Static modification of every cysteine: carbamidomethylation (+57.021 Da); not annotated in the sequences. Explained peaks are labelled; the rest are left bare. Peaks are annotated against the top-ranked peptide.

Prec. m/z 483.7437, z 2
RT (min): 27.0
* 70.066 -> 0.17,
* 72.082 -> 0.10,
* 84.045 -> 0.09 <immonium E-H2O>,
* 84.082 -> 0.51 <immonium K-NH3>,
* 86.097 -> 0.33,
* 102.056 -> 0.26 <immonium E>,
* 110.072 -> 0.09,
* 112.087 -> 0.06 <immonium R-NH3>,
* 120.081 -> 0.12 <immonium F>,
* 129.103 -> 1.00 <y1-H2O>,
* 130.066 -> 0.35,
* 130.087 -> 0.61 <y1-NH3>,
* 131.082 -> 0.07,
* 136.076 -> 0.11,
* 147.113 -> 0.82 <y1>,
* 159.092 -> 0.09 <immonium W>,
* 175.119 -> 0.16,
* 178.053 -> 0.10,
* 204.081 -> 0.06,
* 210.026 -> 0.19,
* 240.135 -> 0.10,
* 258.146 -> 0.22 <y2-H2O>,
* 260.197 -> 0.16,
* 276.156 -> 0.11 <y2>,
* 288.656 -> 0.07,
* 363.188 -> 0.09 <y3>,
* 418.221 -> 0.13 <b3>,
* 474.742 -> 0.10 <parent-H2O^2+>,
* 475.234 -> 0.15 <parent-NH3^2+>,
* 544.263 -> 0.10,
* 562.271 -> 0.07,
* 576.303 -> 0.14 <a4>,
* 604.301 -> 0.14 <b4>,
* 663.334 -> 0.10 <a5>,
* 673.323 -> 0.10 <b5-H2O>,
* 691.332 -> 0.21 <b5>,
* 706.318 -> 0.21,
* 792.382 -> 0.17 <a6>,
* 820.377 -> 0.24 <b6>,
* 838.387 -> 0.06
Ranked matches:
1. RFNWSEK (90%)
Elemental formula: C44H63N13O12; Theoretical neutral mass: 965.4719 Da; Matched intensity: 69%; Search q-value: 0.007; Measured neutral mass: 965.473 Da; Stretches of unproven order: R1-N3

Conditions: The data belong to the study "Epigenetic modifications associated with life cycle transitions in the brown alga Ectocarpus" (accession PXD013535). Organism: Ectocarpus siliculosus. Sample details: strain: Ec32; material: histones from isolated nuclei; extract: acid-extracted histones, SDS-PAGE gel band, protease digest. Protease for the digest: trypsin. Setup: Q Exactive HF-X, HCD.